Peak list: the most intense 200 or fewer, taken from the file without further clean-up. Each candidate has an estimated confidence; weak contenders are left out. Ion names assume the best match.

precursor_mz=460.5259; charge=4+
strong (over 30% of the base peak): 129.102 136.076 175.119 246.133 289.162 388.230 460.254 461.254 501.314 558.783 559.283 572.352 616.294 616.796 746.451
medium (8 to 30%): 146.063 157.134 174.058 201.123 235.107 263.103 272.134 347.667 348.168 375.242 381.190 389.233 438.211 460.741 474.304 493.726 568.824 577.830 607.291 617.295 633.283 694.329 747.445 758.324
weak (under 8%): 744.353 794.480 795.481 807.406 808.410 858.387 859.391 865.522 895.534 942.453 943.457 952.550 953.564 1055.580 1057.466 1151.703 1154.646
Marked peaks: 175.119 -> y1 | 289.162 -> y2 | 388.230 -> y3 | 501.314 -> y4 | 572.352 -> y5 | 895.534 -> b8 | 1154.646 -> b11 | 577.830 -> b11^2+ | 272.134 -> y2-17 | 568.824 -> b11-18^2+ | 389.233 -> y3 isotope
Match: VLRKEPATTSALALVNR, 0.99
Modifications: none; Error: +0.4 ppm; Intensity explained: 33%; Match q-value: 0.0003; Order not fixed by the main ion series: V1-T8, T9-A11

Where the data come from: Organism(s): Mus musculus. Sample details: material: nuclear extract; extract: GFP-trap immunoprecipitate. Digestion protease: trypsin. These are HCD spectra acquired on Q Exactive HF-X.